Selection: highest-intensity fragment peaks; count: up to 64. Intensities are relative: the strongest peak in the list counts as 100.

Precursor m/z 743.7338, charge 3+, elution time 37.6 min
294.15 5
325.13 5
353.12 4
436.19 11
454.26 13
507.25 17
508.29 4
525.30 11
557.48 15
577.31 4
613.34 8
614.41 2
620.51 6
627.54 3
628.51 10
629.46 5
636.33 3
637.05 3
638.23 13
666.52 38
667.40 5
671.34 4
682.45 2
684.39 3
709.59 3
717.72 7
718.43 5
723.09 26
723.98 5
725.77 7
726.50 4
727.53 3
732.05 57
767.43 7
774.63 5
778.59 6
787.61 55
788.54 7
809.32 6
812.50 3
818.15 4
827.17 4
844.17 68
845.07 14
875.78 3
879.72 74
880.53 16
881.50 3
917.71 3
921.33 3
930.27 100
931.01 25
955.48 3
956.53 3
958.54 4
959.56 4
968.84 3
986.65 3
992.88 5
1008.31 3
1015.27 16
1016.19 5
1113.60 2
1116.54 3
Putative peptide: EAGLTALELGDEAILRPADFK - confident, 99%
Modified residues: none; Chemical formula: C99H161N25O33; Theoretical neutral mass: 2228.1689 Da; Error: +4.8 ppm; Intensity explained: 57%; Backbone bonds with an ion: 11 of 20; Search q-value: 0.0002; Species: Mycobacterium tuberculosis; Neutral mass: 2228.180 Da
Fragment annotation: y17^2 at 930.27, y16^2 at 879.72, y15^2 at 844.17, y14^2 at 787.61, y12^2 at 666.52, y13^2 at 723.09, y19^2 at 1015.27, y11^2 or b7-H2O at 638.23, b5-H2O at 454.26, b6-H2O or y14^3 at 525.30, b8-H2O at 767.43, y2 at 294.15, y5 at 577.31, b16^2 at 827.17, b10 at 955.48, y18^2 at 986.65

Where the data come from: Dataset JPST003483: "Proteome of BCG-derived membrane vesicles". The origin of the sample is Mycobacterium tuberculosis variant bovis BCG. The sample: strain: BCG; material: membrane vesicles; extract: SDS-PAGE in-gel tryptic digest. Proteolytic enzyme: trypsin. Run on LTQ Orbitrap Velos Pro. Fragment masses are of low resolution, good to about 0.5 m/z.